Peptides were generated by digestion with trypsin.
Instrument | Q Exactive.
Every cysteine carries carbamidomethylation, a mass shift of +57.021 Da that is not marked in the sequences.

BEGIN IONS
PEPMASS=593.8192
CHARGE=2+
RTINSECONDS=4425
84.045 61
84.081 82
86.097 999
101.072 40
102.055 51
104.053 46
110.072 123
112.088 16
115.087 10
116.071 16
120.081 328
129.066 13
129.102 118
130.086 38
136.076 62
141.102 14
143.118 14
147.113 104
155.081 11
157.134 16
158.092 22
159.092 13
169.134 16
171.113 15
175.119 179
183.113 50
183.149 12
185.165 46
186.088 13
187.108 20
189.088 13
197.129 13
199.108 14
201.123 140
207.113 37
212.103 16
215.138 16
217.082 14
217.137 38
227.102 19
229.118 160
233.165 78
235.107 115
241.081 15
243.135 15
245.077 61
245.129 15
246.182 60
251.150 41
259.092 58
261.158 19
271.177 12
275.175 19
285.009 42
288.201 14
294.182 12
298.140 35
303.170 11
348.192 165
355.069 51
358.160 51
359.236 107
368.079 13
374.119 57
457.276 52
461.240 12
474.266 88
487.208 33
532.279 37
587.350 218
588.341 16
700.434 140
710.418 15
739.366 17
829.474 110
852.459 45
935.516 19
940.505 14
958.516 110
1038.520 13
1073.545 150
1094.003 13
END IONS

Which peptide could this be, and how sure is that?
IDEEILDALR
ID confidence: confident
Next best: nothing close

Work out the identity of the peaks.
175.119: y1, 288.201: y2, 359.236: y3, 474.266: y4, 587.350: y5, 294.182: y5++, 700.434: y6, 829.474: y7, 958.516: y8, 1073.545: y9, 229.118: b2, 358.160: b3, 487.208: b4, 158.092: y1-NH3, 271.177: y2-NH3, 940.505: y8-H2O, 201.123: a2, 215.138: EI-CO internal, 217.082: DE-CO internal, 241.081: EE-H2O internal, 243.135: EI internal, 245.077: DE internal, 259.092: EE internal, 374.119: DEE internal, 84.045: imm(E-H2O), 86.097: imm(L/I), 102.055: imm(E), 112.088: imm(R-NH3)

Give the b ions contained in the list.
b2, b3 and b4.

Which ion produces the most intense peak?
m/z 86.097 is identified as imm(L/I), representing the immonium ion of leucine or isoleucine.

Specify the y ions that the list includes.
y1, y2, y3, y4, y5, y6, y7, y8 and y9.